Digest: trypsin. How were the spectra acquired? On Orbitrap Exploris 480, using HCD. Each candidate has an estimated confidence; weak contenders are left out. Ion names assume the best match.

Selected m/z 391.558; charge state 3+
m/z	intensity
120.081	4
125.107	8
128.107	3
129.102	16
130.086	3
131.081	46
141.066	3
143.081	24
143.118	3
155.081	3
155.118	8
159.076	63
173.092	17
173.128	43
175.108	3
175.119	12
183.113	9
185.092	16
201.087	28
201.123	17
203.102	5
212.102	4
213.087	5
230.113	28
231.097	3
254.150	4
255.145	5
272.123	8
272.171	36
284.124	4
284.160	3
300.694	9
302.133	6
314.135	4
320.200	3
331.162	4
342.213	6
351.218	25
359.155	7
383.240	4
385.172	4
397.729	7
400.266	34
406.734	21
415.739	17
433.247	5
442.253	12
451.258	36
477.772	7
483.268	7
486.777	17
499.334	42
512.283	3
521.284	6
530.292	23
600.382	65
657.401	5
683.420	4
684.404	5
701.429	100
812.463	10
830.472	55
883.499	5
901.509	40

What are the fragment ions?
internal SA-CO at 131.081; internal SA-H2O at 141.066; internal AA at 143.081; internal SA at 159.076; internal AE-CO at 173.092; a2 at 173.128; internal TT-CO at 175.108; y1 at 175.119; b2-H2O at 183.113; internal TT-H2O at 185.092; internal AE at 201.087; b2 at 201.123; internal TT at 203.102; internal SAA-H2O at 212.102; internal ET-H2O at 213.087; internal SAA at 230.113; internal ET at 231.097; b3-H2O at 254.150; y2-NH3 at 255.145; internal AAE at 272.123; y2 at 272.171; internal AET-H2O at 284.124; y5(2+) at 300.694; internal AET at 302.133; y6-H2O(2+) at 342.213; y6(2+) at 351.218; internal SAAE at 359.155; y3-NH3 at 383.240; y3 at 400.266; y7-H2O(2+) at 406.734; y7(2+) at 415.739; y9-H2O(2+) at 477.772; y9(2+) at 486.777; y4 at 499.334; y10-H2O(2+) at 521.284; y10(2+) at 530.292; y5 at 600.382; y6-H2O at 683.420; y6-NH3 at 684.404; y6 at 701.429; y7-H2O at 812.463; y7 at 830.472

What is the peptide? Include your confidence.
LSAAETTVKPR
Estimated confidence: 0.99

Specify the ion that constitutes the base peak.
The ion at m/z 701.429 is y6, corresponding to the last 6 residues (TTVKPR), charge 1+.